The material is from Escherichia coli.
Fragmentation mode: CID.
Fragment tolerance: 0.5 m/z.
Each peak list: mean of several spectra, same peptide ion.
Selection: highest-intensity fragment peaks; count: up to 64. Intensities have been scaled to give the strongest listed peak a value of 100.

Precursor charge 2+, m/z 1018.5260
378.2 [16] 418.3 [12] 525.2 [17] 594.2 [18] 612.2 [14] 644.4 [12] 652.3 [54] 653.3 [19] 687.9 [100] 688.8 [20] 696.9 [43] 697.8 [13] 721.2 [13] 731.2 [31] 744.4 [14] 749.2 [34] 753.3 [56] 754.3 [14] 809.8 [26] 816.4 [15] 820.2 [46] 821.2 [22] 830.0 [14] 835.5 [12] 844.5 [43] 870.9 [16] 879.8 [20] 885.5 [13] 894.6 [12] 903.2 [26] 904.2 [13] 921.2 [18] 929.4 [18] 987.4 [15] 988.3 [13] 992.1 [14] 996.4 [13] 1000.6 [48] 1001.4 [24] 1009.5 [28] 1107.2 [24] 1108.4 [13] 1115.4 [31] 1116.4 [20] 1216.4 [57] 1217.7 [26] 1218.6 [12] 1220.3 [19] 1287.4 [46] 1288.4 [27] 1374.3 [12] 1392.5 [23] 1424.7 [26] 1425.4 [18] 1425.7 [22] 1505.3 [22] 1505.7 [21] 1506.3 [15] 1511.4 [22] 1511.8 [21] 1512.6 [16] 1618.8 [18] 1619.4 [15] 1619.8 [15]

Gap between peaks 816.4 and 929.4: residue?
The gap amounts to 113.0; the matching residue is leucine or isoleucine (L/I) at residue mass 113.1.

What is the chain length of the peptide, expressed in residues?
The peptide has 19 residues.

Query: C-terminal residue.
That is lysine (K).

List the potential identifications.
Q[Gln->pyro-Glu]HEFSHATGELTALLSAIK
Posterior probability: 0.99

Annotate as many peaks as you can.
525.2 b4, 612.2 b5, 644.4 y13^2 or y6, 696.9 b13^2, 721.2 a6, 731.2 b6-H2O, 749.2 b6, 753.3 b14^2, 809.8 b15^2, 816.4 y8, 820.2 b7, 821.2 b7 iso1, 830.0 y16^2, 903.2 b8-H2O, 921.2 b8, 929.4 y9, 1009.5 precursor-H2O^2, 1107.2 b10, 1115.4 y11, 1116.4 y11 iso1, 1216.4 y12, 1220.3 b11, 1287.4 y13, 1288.4 y13 iso1, 1374.3 b13-H2O, 1392.5 b13, 1424.7 y14, 1505.3 b14, 1511.4 y15

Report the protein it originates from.
Fructose-1,6-bisphosphatase class 1 (fbp, P0A993), residues 12 to 30.

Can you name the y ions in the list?
y8, y9, y11, y12, y13, y14, y15 and y16.

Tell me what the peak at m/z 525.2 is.
m/z 525.2 is labelled b4, which refers to the first 4 residues (QHEF), charge 1+.

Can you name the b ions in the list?
b4, b5, b6, b7, b8, b10, b11, b13, b14 and b15.